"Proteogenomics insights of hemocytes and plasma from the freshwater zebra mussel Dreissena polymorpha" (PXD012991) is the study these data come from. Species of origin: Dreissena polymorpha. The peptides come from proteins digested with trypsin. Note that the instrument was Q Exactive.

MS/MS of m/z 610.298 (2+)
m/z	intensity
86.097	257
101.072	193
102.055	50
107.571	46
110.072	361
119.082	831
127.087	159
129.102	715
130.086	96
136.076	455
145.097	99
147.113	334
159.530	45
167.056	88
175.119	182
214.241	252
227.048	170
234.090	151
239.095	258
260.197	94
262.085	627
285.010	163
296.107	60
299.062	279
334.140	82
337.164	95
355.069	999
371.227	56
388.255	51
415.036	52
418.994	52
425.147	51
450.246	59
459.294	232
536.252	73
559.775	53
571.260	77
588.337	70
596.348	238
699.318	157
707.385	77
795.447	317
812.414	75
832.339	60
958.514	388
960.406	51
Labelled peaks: imm L/I at 86.097 | imm Q at 101.072 | imm H at 110.072 | y1-H2O at 129.102 | y1-NH3 at 130.086 | imm Y at 136.076 | y1 at 147.113 | a2 at 234.090 | y2 at 260.197 | b2 at 262.085 | int. AQH at 337.164 | y3-NH3 at 371.227 | y3 at 388.255 | b3 at 425.147 | int. HAQI at 450.246 | y4 at 459.294 | y9^2+ at 559.775 | y5 at 596.348 | y6-NH3 at 707.385 | y7 at 795.447 | b7 at 832.339 | y8 at 958.514 | b8 at 960.406
Proposed peptide: TC(+57.02)YAQHAQIK
Posterior probability: 99%
Also possible: none
PTMs: carbamidomethylation on C2; Theoretical neutral mass: 1218.5815 Da; Share of listed intensity explained: 54%; Cleavages seen: 8 of 9; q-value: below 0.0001; Organism: Dreissena polymorpha; Order taken from the database: A4-Q5